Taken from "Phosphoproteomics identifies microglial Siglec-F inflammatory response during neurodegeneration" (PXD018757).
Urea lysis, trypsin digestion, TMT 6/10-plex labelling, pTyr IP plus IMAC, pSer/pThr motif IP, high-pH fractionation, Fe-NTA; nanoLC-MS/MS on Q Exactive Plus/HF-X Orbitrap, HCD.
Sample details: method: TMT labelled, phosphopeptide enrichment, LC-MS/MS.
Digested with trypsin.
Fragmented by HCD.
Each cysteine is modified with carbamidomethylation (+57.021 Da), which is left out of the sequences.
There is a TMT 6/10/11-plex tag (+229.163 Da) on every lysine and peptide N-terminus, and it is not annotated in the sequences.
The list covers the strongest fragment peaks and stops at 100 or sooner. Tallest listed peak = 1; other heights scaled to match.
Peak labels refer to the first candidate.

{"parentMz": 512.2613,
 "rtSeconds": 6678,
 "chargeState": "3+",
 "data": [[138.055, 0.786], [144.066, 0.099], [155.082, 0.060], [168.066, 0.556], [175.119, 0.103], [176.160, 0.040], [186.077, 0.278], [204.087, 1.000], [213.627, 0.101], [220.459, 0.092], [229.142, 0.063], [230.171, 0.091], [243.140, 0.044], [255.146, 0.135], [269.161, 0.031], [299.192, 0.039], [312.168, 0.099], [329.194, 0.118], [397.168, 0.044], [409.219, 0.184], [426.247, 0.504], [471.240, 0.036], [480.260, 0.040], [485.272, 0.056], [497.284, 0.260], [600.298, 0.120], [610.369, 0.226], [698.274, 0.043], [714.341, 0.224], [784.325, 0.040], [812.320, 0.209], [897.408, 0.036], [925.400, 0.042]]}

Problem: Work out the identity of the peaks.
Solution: 175.119 y1 +R | 329.194 y3 +GP | 426.247 y4 +P | 213.627 y4²⁺ | 497.284 y5 +A | 610.369 y6 +L | 397.168 b1 +S(+79.97) | 698.274 b3 +WD | 812.320 b4 +N | 925.400 b5 +I | 255.146 y2-NH3 | 312.168 y3-NH3 | 409.219 y4-NH3 | 480.260 y5-NH3 | 485.272 b2-H3PO4 | 600.298 b3-H3PO4 | 714.341 b4-H3PO4 | 784.325 a4 | 897.408 a5 | 155.082 internal PG | 230.171 tag ion

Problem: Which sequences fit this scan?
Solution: S(+79.97)WDNILAPGPR (prob. 99%)

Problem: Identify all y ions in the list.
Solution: y1, y3, y4, y5 and y6.

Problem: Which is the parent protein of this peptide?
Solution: Apical junction component 1 homolog (Ajm1, A2AJA9), residues 448 to 458.

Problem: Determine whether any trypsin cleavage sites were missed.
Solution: Zero missed sites.